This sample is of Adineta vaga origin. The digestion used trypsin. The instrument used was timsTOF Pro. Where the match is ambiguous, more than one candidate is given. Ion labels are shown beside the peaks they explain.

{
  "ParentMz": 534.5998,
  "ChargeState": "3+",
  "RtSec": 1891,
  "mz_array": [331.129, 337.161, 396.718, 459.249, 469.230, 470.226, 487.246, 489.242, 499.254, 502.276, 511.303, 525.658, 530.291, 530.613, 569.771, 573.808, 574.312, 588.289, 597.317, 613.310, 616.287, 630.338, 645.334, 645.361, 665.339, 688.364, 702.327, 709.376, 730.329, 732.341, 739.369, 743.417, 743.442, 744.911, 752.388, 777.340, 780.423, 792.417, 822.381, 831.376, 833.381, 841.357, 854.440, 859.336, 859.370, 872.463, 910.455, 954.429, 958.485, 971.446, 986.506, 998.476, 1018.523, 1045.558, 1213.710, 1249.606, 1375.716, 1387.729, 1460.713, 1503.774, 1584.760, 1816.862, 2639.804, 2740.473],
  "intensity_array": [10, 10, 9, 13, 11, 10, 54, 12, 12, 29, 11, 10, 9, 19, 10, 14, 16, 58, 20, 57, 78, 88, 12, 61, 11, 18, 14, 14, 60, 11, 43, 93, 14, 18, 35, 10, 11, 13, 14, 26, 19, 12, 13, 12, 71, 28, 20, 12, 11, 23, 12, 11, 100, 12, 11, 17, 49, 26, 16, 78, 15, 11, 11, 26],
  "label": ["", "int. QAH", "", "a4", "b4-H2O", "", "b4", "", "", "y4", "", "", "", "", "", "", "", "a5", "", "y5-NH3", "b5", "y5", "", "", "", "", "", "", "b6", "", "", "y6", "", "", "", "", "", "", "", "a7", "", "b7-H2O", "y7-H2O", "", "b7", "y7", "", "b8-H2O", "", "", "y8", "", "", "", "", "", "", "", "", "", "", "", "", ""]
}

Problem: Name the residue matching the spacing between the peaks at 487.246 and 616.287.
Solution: The interval measures 129.041 and matches glutamate (E), residue mass 129.043.

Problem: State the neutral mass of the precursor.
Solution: 1600.778 Da; that is (m/z − 1.00728) times 3.

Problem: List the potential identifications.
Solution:
1) RGWSENEIQAHFK: 99%

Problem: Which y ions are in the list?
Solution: y4, y5, y6, y7 and y8.